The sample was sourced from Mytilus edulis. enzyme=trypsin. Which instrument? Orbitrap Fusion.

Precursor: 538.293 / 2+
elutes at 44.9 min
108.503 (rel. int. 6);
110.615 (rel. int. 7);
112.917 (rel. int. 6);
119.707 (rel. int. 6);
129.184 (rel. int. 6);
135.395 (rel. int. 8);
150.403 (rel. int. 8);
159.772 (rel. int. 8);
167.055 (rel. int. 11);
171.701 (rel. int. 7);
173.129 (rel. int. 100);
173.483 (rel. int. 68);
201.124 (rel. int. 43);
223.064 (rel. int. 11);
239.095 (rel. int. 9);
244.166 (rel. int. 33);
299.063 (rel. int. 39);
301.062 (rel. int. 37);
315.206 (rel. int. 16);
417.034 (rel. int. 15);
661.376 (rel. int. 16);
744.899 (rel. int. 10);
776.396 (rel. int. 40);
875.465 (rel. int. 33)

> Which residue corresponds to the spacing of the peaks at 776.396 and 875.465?
With a residue mass of 99.068, valine (V) matches the gap of 99.069.

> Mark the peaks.
244.17 is y2+, 315.21 is y3+, 776.40 is y7+, 875.47 is y8+, 201.12 is b2+, 173.13 is a2+

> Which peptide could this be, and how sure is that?
1. SLVDQAFAPK	high

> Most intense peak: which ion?
The peak at m/z 173.129 is assigned to a2+, which represents the first 2 residues (SL), charge 1+, minus CO.

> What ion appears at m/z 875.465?
m/z 875.465 is assigned as y8+, that is, the last 8 residues (VDQAFAPK), charge 1+.

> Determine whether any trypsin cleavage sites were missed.
Zero missed sites.